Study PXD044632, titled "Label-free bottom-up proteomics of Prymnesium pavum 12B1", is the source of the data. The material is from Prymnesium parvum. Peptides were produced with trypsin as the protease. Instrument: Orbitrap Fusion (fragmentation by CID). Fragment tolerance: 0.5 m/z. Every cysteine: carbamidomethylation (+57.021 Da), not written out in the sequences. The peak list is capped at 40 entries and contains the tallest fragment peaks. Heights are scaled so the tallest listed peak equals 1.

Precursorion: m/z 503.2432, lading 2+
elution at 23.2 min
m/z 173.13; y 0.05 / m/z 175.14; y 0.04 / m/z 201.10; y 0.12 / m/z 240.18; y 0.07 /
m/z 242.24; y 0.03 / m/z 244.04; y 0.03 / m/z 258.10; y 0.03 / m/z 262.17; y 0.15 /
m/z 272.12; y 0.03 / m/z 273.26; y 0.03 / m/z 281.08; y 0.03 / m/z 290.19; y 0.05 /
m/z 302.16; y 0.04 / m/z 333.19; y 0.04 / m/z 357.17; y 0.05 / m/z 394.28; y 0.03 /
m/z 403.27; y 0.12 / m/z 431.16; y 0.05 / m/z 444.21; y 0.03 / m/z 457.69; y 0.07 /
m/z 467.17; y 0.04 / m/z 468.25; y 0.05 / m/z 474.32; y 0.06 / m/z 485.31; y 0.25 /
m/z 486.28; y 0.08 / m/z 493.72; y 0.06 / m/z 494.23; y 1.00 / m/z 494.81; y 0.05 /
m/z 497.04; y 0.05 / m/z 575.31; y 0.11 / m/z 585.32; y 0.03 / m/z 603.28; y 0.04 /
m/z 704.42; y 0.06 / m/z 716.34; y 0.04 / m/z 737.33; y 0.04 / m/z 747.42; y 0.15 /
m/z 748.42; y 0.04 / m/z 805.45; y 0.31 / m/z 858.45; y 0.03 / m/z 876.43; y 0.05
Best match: AETETALDR
Probability correct: 99%
Explained intensity: 59%
Cleavages seen: 7 of 8
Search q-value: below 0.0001
Protein's organism: Prymnesium parvum
Precursor neutral mass: 1004.472 Da
Annotated peaks: 173.13 (a2+) | 175.14 (y1+) | 201.10 (b2+) | 272.12 (y2-H2O+) | 290.19 (y2+) | 302.16 (b3+) | 403.27 (y3+) | 431.16 (b4+) | 474.32 (y4+) | 494.23 (p-H2O++) | 575.31 (y5+) | 585.32 (b6-H2O+) | 603.28 (b6+) | 704.42 (y6+) | 716.34 (b7+) | 805.45 (y7+)